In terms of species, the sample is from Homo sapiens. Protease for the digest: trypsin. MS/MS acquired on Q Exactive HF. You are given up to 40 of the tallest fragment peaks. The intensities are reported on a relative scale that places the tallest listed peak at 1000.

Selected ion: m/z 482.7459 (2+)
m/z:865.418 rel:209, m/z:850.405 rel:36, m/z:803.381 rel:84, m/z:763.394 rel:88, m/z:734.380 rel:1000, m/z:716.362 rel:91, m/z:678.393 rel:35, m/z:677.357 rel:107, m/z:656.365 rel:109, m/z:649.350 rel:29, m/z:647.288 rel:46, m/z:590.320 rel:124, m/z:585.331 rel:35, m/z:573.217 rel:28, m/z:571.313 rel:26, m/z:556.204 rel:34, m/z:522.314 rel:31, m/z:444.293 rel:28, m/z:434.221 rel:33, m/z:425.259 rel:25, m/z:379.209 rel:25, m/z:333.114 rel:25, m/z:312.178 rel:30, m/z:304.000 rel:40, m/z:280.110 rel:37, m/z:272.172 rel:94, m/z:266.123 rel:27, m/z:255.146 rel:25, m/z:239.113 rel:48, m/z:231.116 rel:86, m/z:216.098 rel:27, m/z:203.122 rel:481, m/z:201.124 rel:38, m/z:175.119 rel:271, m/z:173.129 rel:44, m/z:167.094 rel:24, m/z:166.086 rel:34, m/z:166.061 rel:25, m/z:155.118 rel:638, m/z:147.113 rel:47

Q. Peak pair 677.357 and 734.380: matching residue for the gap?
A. For a gap of 57.023, the match is glycine (G), with residue mass 57.021.

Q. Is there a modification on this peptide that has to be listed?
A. None to report.

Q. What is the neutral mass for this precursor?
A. It is 963.477 Da, since (m/z − 1.00728) × 2 gives that value.

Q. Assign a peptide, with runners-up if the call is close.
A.
  VMGSGSALSR | 0.99

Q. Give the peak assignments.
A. int LS-28 173.129, y1 175.119, int LS 201.124, a2 203.122, int GSA 216.098, b2 231.116, y6 590.320, y7 677.357, y8-18 716.362, y8 734.380, y9 865.418

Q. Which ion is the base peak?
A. m/z 734.380 represents y8, namely the last 8 residues (GSGSALSR), charge 1+.

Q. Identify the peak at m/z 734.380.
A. Ion y8 is the peak at m/z 734.380: the last 8 residues (GSGSALSR), charge 1+.

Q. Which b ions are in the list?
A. b2.

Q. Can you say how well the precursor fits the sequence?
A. The calculated value is m/z 482.7477, and the resulting error is -3.6 ppm.